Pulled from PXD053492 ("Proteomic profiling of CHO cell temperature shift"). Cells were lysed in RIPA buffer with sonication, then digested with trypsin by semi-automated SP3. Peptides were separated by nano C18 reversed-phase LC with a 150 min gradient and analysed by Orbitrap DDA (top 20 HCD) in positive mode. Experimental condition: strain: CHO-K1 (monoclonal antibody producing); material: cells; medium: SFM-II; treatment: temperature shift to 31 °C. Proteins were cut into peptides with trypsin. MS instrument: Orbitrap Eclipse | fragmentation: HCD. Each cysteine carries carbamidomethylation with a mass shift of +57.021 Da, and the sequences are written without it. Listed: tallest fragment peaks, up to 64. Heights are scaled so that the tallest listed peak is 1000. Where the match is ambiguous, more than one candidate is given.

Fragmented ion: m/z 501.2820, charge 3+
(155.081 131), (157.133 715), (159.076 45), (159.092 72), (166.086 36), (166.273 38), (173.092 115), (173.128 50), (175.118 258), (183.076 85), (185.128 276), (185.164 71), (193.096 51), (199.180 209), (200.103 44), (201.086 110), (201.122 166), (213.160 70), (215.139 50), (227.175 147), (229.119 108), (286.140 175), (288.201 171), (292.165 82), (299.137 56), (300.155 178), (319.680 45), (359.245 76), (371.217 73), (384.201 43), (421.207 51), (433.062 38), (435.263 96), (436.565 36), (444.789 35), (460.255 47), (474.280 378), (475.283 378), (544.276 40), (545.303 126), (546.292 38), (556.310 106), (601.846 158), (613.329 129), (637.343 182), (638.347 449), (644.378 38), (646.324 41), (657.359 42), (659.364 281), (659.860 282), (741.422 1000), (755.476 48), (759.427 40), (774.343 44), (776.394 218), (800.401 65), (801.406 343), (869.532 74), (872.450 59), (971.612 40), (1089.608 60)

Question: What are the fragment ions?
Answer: y1 +R 175.12 | y2 +I 288.20 | y3 +A 359.25 | y6 +GID 644.38 | y7 +P 741.42 | y7²⁺ 371.22 | y8 +K 869.53 | y8²⁺ 435.26 | y10 +GY 1089.61 | y10²⁺ 545.30 | y11²⁺ +L 601.85 | y12²⁺ +D 659.36 | b2 +AL 185.13 | b3 +D 300.16 | a2 157.13 | int(PG) 155.08 | int(LD-CO) 201.12 | int(LD) 229.12 | int(DLG) 286.14 | int(YK) 292.17 | y12²⁺+i 659.86

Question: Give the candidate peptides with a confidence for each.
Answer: ALDLGYKPGIDAIR [0.99]

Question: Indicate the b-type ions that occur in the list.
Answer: b2 and b3.